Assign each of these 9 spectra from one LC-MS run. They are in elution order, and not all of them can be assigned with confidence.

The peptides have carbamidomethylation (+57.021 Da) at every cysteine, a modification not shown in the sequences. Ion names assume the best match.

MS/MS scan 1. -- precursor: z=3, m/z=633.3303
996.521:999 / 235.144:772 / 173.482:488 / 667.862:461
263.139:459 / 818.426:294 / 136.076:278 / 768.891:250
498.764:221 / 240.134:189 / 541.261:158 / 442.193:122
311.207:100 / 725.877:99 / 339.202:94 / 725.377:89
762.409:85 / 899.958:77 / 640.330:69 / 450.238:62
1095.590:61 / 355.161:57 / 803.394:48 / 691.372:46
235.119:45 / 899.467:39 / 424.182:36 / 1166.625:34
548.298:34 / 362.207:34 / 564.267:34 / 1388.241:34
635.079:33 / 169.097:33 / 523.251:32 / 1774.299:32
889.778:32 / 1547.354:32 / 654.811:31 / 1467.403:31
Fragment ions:
- 996.521: y9
- 235.144: a2
- 667.862: y13^2+
- 263.139: b2
- 818.426: y16^2+
- 136.076: imm Y
- 768.891: y15^2+
- 498.764: y9^2+
- 240.134: internal PAA
- 725.877: y14^2+ iso1
- 339.202: internal PAAV
- 725.377: y14^2+
- 762.409: y7
- 899.958: y17^2+
- 450.238: y8^2+
- 1095.590: y10
- 355.161: internal DPAA
- 803.394: b8
- 691.372: y6
- 235.119: internal PH
- 899.467: y8
- 1166.625: y11
- 548.298: y10^2+
- 362.207: b3
- 564.267: b5
- 169.097: internal PA
Possible peptides:
1. VYVSDPAAVPHATVQTSR | confident, 99%
Precursor error: -0.2 ppm
Stretches of unproven order: P6-A7, T13-R18

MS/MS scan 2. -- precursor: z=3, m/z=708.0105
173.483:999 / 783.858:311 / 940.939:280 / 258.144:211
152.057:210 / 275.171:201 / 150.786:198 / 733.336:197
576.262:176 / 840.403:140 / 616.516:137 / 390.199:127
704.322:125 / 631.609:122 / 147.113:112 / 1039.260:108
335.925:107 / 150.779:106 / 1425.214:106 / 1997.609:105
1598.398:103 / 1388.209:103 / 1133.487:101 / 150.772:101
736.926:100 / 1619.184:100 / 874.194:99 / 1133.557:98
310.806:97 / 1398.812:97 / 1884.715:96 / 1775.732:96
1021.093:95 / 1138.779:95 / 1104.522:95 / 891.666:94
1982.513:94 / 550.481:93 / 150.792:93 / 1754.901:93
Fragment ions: none made
Possible peptides: unassigned

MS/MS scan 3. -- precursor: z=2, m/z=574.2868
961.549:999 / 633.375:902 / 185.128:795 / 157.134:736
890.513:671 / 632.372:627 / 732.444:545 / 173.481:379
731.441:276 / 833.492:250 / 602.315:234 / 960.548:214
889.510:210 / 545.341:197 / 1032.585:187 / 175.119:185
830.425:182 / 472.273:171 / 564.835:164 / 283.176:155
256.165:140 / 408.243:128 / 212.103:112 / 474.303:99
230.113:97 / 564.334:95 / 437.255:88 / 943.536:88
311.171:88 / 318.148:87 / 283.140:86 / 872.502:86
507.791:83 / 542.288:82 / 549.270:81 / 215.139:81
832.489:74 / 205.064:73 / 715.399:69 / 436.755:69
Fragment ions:
- 602.315: y6
- 830.425: y8
- 318.148: b3
- 542.288: precursor-CH4SO^2+
- 205.064: b2
- 715.399: y7
Possible peptides:
1. M(+15.99)GLDIGPDSVK | likely, 80%

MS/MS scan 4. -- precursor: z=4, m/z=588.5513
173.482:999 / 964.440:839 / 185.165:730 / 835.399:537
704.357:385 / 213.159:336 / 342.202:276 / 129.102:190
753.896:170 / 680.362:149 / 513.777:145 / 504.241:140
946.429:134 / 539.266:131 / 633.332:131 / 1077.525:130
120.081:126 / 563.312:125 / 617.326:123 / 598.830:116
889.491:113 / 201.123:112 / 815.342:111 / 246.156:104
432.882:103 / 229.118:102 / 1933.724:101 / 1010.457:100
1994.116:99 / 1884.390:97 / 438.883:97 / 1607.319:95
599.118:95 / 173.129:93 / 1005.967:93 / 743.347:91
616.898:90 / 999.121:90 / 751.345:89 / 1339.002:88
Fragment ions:
- 753.896: y13^2+
- 680.362: y12^2+
- 513.777: y9^2+
- 633.332: y5
- 120.081: imm F
- 563.312: y10^2+
- 598.830: y11^2+
- 889.491: y8
- 201.123: b2
- 173.129: a2
Possible peptides:
1. LSKEEAGEFYAVHAGKPFVDR at M+1 | probable, 90%
Stretches of unproven order: L1-S2, K3-E8, A14-K16, P17-R21

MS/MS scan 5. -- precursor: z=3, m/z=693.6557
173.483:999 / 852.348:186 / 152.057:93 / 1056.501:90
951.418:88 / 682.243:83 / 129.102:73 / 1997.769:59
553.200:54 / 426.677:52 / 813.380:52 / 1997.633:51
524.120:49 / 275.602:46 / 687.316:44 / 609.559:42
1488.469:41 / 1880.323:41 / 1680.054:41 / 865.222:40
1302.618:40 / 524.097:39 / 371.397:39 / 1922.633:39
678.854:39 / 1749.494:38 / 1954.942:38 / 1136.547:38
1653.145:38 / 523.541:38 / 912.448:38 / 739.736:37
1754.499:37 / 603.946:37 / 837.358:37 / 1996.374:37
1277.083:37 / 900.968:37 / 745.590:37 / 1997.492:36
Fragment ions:
- 852.348: b8
- 1056.501: y9
- 951.418: b9
- 682.243: b6
- 129.102: y1-H2O
- 553.200: b5
- 426.677: b8^2+
- 813.380: y6
- 687.316: precursor-H2O^3+
- 912.448: y7
Possible peptides:
1. DHDGQELGVAGSVEM(+15.99)LNYK at M+1 | probable, 90%
Stretches of unproven order: D1-Q5, L7-G8, G11-S12, E14-K19

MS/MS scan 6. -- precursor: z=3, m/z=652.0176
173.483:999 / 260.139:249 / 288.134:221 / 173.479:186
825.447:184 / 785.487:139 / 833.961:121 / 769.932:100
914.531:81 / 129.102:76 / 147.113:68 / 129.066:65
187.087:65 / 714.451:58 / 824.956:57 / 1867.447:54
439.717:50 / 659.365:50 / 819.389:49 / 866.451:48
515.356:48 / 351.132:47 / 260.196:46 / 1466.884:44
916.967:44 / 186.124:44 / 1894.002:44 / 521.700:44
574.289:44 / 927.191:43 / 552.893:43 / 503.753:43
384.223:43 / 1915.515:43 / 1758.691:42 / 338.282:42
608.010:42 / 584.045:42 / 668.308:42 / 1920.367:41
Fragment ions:
- 260.139: a2
- 288.134: b2
- 825.447: y16-NH3^2+
- 785.487: y8
- 833.961: y16^2+
- 769.932: y15^2+
- 914.531: y9
- 129.102: y1-H2O
- 147.113: y1
- 714.451: y7
- 824.956: y16-H2O^2+
- 515.356: y5
- 260.196: y2
- 384.223: internal QAAL
Possible peptides:
1. TWQGKPENVQ(+0.98)AAQAALLK | likely, 80%
2. TWQGKPEN(+0.98)VQAAQAALLK | unlikely, 10%
The peaks do not settle the modification site.

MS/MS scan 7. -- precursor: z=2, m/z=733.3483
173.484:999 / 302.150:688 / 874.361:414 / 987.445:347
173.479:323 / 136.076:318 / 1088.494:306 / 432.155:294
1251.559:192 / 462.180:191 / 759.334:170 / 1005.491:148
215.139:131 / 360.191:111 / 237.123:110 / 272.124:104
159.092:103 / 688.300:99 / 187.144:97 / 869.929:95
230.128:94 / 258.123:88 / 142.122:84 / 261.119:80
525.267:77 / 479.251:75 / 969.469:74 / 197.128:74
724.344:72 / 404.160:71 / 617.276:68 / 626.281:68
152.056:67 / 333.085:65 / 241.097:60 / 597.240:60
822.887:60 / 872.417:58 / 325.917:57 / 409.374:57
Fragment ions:
- 874.361: y8
- 987.445: y9
- 136.076: imm Y
- 1088.494: y10
- 1251.559: y11
- 759.334: y7
- 215.139: b2
- 360.191: b3-H2O
- 688.300: y6
- 187.144: a2
- 525.267: y5
- 479.251: b4
- 197.128: b2-H2O
- 724.344: precursor-H2O^2+
- 617.276: y11-H2O^2+
- 626.281: y11^2+
Possible peptides:
1. LTYTLDAM(+31.99)SGSFK | probable, 90%
Precursor error: +1.0 ppm
Stretches of unproven order: L1-T2, S9-K13

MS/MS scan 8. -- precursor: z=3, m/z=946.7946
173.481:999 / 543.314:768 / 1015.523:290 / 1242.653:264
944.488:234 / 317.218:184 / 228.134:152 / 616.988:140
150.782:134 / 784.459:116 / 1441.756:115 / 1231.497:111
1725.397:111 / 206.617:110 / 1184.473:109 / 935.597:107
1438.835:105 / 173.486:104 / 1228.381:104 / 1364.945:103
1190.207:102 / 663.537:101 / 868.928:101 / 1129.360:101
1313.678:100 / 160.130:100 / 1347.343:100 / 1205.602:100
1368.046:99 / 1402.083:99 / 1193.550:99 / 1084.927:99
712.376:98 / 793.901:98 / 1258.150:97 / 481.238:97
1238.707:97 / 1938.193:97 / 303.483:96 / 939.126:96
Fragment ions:
- 543.314: y5
- 1015.523: y9
- 1242.653: y12
- 944.488: y8
- 317.218: y3
- 228.134: internal GGL
- 784.459: y7
- 1441.756: y14
- 1184.473: b11
- 1313.678: y13
- 712.376: y14-H2O^2+
Possible peptides:
1. VMTTCFN(+0.98)GASNIVQAGGLACLQPEGLK at M+1 | likely, 70%
2. VMTTCFNGASN(+0.98)IVQAGGLACLQPEGLK at M+1 | unlikely, 20%

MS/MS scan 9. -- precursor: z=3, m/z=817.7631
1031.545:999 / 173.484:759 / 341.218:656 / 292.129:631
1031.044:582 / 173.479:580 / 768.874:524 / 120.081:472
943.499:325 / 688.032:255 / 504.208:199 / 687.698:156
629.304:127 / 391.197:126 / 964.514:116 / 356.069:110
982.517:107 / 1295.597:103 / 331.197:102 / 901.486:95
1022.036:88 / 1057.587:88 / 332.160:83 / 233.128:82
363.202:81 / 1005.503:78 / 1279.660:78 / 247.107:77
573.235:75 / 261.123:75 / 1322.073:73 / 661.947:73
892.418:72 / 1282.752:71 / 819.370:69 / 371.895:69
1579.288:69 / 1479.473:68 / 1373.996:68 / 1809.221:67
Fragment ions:
- 1031.545: y19^2+ iso1
- 292.129: b3
- 1031.044: y19^2+
- 120.081: imm F
- 943.499: y8
- 504.208: internal PYAGD
- 629.304: y5-H2O
- 391.197: b4
- 982.517: y18^2+
- 331.197: y3
- 1022.036: y19-H2O^2+
- 332.160: internal PYA
- 363.202: a4
- 1282.752: y11
Possible peptides:
1. SGFVPYAGDGFALLLPAKW(+15.99)NPSK | possible, 40%

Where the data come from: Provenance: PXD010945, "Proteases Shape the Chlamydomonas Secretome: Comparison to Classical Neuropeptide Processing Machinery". Organism(s): Chlamydomonas reinhardtii. Cleavage enzyme: trypsin. Run on Orbitrap Fusion, fragmented with HCD.